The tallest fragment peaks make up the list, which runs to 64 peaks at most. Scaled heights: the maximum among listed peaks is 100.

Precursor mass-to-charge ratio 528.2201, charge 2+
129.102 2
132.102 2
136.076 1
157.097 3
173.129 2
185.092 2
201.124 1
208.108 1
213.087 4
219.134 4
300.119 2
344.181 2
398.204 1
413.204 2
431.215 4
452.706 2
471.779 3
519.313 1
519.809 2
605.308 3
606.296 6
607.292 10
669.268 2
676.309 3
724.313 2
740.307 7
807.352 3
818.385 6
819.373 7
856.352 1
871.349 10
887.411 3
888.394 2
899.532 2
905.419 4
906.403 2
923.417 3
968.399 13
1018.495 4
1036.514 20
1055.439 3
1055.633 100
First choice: SPMAERSM[Oxidation]M
Confidence: 85%
Next best: SPMAERSMM[Oxidation], 5%
Localization is not certain.
Mods: oxidation on M8; Molecular formula: C40H70N12O15S3; Precursor error: +1.0 ppm; Matched intensity: 18%; Bonds covered: 4 of 8; Source protein: Protein SON (SON, P18583)
Marked peaks for the first candidate:
968.399,y_8
871.349,y_7
740.307,y_6
1055.439,precursor
157.097,a_2
807.352,y_7-CH4SO
676.309,y_6-CH4SO
669.268,y_5
185.092,b_2

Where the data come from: Sample species: Homo sapiens. Conditions of this sample: material: primary tumor tissue (colon); clinical group: colorectal adenocarcinoma; extract: HLA class I peptides (W6/32 immunoprecipitation). Digestion enzyme: none used. The mass spectrometer used for acquisition was Orbitrap Ascend.